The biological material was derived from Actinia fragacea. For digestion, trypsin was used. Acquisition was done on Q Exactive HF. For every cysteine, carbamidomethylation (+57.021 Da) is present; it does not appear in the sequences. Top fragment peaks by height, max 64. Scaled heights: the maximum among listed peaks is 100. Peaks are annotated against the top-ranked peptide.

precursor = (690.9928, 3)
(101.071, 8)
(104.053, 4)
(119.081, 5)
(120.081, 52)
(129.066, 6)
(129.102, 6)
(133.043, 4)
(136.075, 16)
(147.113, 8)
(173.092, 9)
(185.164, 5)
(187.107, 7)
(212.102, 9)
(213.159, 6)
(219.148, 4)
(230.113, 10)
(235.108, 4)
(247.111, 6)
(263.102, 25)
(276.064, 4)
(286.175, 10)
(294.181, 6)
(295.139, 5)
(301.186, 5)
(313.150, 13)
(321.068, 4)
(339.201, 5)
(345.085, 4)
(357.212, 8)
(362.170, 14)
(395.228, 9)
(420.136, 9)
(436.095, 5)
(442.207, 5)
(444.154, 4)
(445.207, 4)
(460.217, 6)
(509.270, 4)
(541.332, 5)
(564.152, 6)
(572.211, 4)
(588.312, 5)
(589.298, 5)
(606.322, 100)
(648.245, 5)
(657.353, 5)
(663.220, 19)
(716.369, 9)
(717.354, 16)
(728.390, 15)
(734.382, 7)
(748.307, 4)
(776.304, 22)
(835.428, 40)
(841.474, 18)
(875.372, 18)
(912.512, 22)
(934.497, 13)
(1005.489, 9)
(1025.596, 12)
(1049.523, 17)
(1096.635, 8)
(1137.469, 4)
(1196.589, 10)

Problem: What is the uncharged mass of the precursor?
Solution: In daltons, 2069.957, from (m/z − 1.00728) × 3.

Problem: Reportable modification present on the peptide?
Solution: Nope.

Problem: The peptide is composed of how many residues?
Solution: Number of residues: 18.

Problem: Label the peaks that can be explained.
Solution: 147.113 y1, 294.181 y2, 395.228 y3, 509.270 y4, 606.322 y5, 734.382 y6, 835.428 y7, 934.497 y8, 1049.523 y9, 1196.589 y10, 129.066 b2, 564.152 b5, 663.220 b6, 776.304 b7, 875.372 b8, 1137.469 b10, 129.102 y1-H2O, 588.312 y5-H2O, 589.298 y5-NH3, 716.369 y6-H2O, 717.354 y6-NH3, 101.071 a2, 748.307 a7, 185.164 VL-CO internal, 212.102 PN internal, 213.159 VL internal, 230.113 TQ internal, 235.108 FD-CO internal, 263.102 FD internal, 276.064 DC internal, 295.139 PNT-H2O internal, 313.150 PNT internal, 321.068 CC internal, 362.170 VFD internal, 420.136 CCV internal, 436.095 DCC internal, 460.217 PNTF internal, 120.081 F immonium, 133.043 C(cam) immonium

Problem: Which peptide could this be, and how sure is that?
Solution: GADCCVLVFDVTQPNTFK
Chance of being right: 99%